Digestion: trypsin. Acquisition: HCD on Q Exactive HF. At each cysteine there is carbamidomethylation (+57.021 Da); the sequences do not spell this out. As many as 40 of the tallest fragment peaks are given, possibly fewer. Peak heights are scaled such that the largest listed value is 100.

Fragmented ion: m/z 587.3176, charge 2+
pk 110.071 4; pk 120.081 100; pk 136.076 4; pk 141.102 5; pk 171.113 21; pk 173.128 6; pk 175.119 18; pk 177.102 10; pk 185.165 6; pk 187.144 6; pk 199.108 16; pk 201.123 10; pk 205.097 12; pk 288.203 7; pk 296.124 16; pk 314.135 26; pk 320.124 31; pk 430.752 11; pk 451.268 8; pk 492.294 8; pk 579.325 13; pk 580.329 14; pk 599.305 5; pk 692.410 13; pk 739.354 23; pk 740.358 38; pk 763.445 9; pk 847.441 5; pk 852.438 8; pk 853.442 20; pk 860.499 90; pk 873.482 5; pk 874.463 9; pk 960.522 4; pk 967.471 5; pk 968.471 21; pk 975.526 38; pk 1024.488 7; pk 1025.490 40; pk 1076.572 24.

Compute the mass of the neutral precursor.
1172.621 Da, from (m/z − 1.00728) × 2.

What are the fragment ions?
175.119,y(1)+
492.294,y(4)+
692.410,y(6)+
763.445,y(7)+
860.499,y(8)+
430.752,y(8)++
975.526,y(9)+
1076.572,y(10)+
199.108,b(2)+
314.135,b(3)+
739.354,b(8)+
852.438,b(9)+
296.124,b(3)-H2O+
171.113,a(2)+
173.128,internal SL-CO
201.123,internal SL
120.081,immonium F

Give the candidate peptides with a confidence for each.
PTDPASLGIFR
Match confidence: 98%

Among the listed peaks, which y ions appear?
y1, y4, y6, y7, y8, y9 and y10.